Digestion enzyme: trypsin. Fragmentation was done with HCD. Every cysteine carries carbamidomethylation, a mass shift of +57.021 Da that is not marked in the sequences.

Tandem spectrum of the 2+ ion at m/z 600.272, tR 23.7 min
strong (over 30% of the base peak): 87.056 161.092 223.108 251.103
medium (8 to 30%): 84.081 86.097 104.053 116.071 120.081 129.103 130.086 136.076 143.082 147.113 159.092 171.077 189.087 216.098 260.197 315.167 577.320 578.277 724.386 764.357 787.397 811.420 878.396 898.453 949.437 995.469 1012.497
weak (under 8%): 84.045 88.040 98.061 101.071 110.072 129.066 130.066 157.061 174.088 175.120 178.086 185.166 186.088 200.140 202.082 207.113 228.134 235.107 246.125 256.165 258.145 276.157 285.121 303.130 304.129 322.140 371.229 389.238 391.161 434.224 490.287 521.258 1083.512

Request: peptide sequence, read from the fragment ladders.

The precursor sits at m/z 600.272 with charge 2+, so the neutral mass is 1198.529 Da.

The y series is read from the C-terminus and starts from water plus a proton (19.018):
y1 147.113: +128.095 = K
y2 276.157: +129.044 = E
y4 434.224: +158.067 = tentatively A + S, or G + T, order unknown
y5 521.258: +87.034 = S
y6 578.277: +57.019 = G
y7 764.357: +186.080 = W
y8 878.396: +114.039 = N
y9 949.437: +71.041 = A
Gap between the last y ion and the whole peptide (MH+): 250.10 = tentatively S + Y, order unknown

b series, N-terminal residue first, counted from a proton (1.007):
b2 251.103: +250.096 = tentatively S + Y, order unknown
b3 322.140: +71.037 = A

Partial sequence: [250.096]ANWGS[158.067]EK.

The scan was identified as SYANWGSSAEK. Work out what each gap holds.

SY weighs 250.095, for the gap of 250.096.
SA weighs 158.069, for the gap of 158.067.
Total: 1198.525 Da calculated, 1198.529 Da from the precursor.

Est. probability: 99%
Fragment assignments: y(1) 147.113, y(2) 276.157, y(4) 434.224, y(5) 521.258, y(6) 578.277, y(7) 764.357, y(8) 878.396, y(9) 949.437, b(2) 251.103, b(3) 322.140, y(1)-H2O 129.103, y(1)-NH3 130.086, y(2)-H2O 258.145, b(3)-H2O 304.129, a(2) 223.108, immonium E-H2O 84.045, immonium K-NH3 84.081, immonium N 87.056, immonium Y 136.076, immonium W 159.092
Probably mixed in: STNSSFSTELK (2+), giving b(2) 189.087, y(2) 260.197, b(3) 303.130, y(3) 389.238, y(4) 490.287, y(5) 577.320, y(6) 724.386, y(7) 811.420, y(8) 898.453, y(9) 1012.497